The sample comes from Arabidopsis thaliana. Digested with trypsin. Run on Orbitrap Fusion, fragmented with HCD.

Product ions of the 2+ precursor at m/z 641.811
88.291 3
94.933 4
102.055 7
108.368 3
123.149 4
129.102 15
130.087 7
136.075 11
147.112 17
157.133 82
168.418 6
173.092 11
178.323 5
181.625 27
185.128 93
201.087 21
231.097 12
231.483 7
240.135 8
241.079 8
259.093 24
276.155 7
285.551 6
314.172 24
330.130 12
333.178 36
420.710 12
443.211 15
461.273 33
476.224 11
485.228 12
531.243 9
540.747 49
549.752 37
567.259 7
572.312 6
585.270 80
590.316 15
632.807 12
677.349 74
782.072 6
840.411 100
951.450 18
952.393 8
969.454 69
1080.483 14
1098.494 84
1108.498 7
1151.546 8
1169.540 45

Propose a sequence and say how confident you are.
LAEEYSEKGEK (confident)

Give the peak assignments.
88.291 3 unassigned
94.933 4 unassigned
102.055 7 immonium E
108.368 3 unassigned
123.149 4 unassigned
129.102 15 y1-H2O
130.087 7 y1-NH3
136.075 11 immonium Y
147.112 17 y1
157.133 82 a2
168.418 6 unassigned
173.092 11 int. AE-CO
178.323 5 unassigned
181.625 27 unassigned
185.128 93 b2
201.087 21 int. AE
231.097 12 int. EE-CO
231.483 7 unassigned
240.135 8 unassigned
241.079 8 unassigned
259.093 24 int. EE
276.155 7 y2
285.551 6 unassigned
314.172 24 b3
330.130 12 int. AEE
333.178 36 y3
420.710 12 y7^2
443.211 15 b4
461.273 33 y4
476.224 11 y8-H2O^2
485.228 12 y8^2
531.243 9 unassigned
540.747 49 y9-H2O^2
549.752 37 y9^2
567.259 7 unassigned
572.312 6 y5-H2O
585.270 80 y10^2
590.316 15 y5
632.807 12 precursor-H2O^2
677.349 74 y6
782.072 6 unassigned
840.411 100 y7
951.450 18 y8-H2O
952.393 8 unassigned
969.454 69 y8
1080.483 14 y9-H2O
1098.494 84 y9
1108.498 7 unassigned
1151.546 8 unassigned
1169.540 45 y10

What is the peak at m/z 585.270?
m/z 585.270 = y10^2; the last 10 residues (AEEYSEKGEK), charge 2+.